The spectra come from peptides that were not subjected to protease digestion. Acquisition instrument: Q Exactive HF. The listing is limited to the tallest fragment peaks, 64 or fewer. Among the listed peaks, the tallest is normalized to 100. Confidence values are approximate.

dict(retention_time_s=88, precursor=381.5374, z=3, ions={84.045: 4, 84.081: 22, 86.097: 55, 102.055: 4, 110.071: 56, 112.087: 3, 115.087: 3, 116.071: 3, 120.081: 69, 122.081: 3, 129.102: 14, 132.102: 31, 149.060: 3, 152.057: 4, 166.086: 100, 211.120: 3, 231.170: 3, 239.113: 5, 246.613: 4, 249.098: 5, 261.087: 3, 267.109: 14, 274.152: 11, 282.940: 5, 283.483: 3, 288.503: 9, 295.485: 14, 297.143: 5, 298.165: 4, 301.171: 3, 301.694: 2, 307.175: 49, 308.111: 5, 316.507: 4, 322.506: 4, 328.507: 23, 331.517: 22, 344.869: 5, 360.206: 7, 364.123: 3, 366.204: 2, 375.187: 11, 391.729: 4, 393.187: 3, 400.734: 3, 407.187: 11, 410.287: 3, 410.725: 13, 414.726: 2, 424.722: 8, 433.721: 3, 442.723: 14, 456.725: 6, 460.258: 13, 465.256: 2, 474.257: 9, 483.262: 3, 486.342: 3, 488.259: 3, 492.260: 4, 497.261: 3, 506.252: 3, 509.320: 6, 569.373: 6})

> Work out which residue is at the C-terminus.
Leucine or isoleucine (L/I).

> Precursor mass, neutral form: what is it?
1141.590 Da; that is (m/z − 1.00728) times 3.

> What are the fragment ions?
[(84.045, "E-18 immonium"), (84.081, "K-17 immonium"), (86.097, "L/I immonium"), (102.055, "E immonium"), (110.071, "H immonium"), (112.087, "R-17 immonium"), (132.102, "y1"), (231.170, "y2"), (239.113, "a2"), (246.613, "b4-18(2+)"), (249.098, "b2-18"), (267.109, "b2"), (360.206, "parent-64(3+)"), (364.123, "b3-18"), (407.187, "b6(2+)"), (456.725, "b7(2+)"), (486.342, "y4"), (506.252, "b8(2+)"), (569.373, "y5-64")]

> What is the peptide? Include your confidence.
HEDKM[+15.9949]RVVL
Estimated probability: 95%

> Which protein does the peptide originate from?
EH domain-containing protein 3 (EHD3, Q9NZN3), residues 210 to 218.

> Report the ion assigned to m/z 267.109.
The signal at m/z 267.109 corresponds to b2, namely the first 2 residues (HE), charge 1+.

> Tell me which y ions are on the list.
y1, y2 and y4.